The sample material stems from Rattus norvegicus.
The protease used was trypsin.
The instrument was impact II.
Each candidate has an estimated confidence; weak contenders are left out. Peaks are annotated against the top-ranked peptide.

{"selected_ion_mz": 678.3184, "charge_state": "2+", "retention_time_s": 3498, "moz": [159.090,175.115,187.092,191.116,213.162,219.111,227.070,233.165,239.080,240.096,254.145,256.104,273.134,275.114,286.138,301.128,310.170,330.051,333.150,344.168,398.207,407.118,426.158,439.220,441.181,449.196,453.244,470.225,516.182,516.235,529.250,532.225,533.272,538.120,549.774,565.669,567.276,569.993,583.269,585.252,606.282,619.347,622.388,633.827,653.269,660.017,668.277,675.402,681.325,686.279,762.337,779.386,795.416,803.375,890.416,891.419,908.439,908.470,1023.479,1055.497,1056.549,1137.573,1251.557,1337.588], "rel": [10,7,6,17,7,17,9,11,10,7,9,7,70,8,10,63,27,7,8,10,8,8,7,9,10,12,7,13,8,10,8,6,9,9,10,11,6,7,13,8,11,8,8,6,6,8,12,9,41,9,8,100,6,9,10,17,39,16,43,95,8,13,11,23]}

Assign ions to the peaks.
{"y(2)": 310.170, "y(3)": 439.220, "y(5)": 583.269, "y(7)": 779.386, "y(8)": 908.439, "y(9)": 1055.497, "b(2)": 301.128, "y(8)-H2O": 890.416, "y(8)-NH3": 891.419, "a(2)": 273.134, "internal PVGSE": 470.225, "Imm-W": 159.090}

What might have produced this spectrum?
NWFEPVGSEYK
ID confidence: 99%

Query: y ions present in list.
y2, y3, y5, y7, y8 and y9.